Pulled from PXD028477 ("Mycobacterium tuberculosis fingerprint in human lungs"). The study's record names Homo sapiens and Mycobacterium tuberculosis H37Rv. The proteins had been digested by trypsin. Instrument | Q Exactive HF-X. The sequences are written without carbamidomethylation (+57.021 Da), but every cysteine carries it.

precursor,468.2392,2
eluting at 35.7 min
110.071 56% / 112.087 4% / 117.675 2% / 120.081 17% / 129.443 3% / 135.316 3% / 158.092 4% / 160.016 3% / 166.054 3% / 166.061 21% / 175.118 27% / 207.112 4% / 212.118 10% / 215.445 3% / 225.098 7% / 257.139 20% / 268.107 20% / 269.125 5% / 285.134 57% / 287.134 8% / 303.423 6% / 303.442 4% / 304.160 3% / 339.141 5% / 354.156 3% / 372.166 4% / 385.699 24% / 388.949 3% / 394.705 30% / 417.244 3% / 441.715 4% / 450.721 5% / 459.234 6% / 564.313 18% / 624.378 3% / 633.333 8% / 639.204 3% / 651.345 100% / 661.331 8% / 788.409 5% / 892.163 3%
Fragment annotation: 175.12 (y1 +R) | 304.16 (y2 +E) | 417.24 (y3 +I) | 564.31 (y4 +F) | 651.35 (y5 +S) | 788.41 (y6 +H) | 394.71 (y6^2) | 285.13 (b2 +FH) | 372.17 (b3 +S) | 158.09 (y1-17) | 287.13 (y2-17) | 633.33 (y5-18) | 385.70 (y6-18^2) | 354.16 (b3-18) | 257.14 (a2) | 459.23 (prec-18^2) | 225.10 (internal-HS) | 110.07 (imm. H) | 112.09 (imm. R-17) | 120.08 (imm. F)
Ranked matches:
  FHSFIER (very high)
Mods: none
Elemental formula: C44H62N12O11
Cleavages seen: 6 of 6
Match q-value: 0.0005
Protein: Inter-alpha-trypsin inhibitor heavy chain H4 (ITIH4, Q3T052)
Protein positions: 541-547
Cleavage: one end was not made by the enzyme